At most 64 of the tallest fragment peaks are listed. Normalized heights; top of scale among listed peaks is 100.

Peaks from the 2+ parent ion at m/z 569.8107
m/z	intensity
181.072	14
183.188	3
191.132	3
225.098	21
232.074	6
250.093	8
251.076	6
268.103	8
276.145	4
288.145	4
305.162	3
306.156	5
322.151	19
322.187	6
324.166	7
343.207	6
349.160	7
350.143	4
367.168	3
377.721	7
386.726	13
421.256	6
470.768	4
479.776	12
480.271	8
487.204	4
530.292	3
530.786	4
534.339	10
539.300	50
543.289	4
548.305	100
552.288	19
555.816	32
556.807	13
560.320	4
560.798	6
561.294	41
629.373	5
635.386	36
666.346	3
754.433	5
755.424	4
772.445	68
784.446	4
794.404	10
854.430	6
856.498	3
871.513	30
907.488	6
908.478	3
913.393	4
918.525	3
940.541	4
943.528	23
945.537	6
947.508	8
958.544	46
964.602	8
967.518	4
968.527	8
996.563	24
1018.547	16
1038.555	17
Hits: {"[Carbamyl]-HSVHTLVFR": "almost certain, 99%"}
Elemental formula: C51H79N17O13 | Taxon: Homo sapiens | Observed mass: 1137.607 Da | Residues the ladder does not order: F8-R9
Assigned peaks:
m/z 772.445: y6
m/z 958.544: y8
m/z 561.294: prec-NH3++
m/z 635.386: y5
m/z 871.513: y7
m/z 181.072: b1
m/z 386.726: y6++
m/z 479.776: y8++
m/z 534.339: y4
m/z 268.103: b2
m/z 250.093: b2-H2O
m/z 349.160: b3-H2O
m/z 377.721: y6-H2O++
m/z 324.166: SVH internal
m/z 560.798: prec-H2O++
m/z 421.256: y3
m/z 322.187: y2
m/z 754.433: y6-H2O
m/z 306.156: SVH-H2O internal
m/z 940.541: y8-H2O
m/z 755.424: y6-NH3
m/z 470.768: y8-H2O++
m/z 367.168: b3
m/z 305.162: y2-NH3

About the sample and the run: Source species: Homo sapiens. Recorded for this sample: strain: BT-474; material: cultured breast cancer cells; extract: full proteome, hydrophilic strong anion exchange fractionation; fraction: 2. The enzyme used for digestion was trypsin. Frag. method: HCD.